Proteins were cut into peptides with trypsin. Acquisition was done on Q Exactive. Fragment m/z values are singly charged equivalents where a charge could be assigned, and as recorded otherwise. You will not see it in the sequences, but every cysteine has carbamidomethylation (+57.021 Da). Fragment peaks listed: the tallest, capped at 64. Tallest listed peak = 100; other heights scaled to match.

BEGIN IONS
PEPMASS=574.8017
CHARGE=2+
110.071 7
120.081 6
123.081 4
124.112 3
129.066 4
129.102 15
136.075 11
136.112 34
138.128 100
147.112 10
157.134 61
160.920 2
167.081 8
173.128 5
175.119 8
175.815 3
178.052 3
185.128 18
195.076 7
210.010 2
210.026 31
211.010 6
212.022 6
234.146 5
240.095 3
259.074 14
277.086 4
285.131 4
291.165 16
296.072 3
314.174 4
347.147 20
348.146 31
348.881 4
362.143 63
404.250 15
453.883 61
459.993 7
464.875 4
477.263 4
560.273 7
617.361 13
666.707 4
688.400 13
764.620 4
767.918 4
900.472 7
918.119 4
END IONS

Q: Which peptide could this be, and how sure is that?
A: AIEM[Oxidation]AGGVLGSK
Confidence: 0.99

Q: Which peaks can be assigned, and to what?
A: y1 at 147.112, y2 at 234.146, y3 at 291.165, y4 at 404.250, y7 at 617.361, y8 at 688.400, b2 at 185.128, b3 at 314.174, y1-H2O at 129.102, y10-CH4SO at 900.472, a2 at 157.134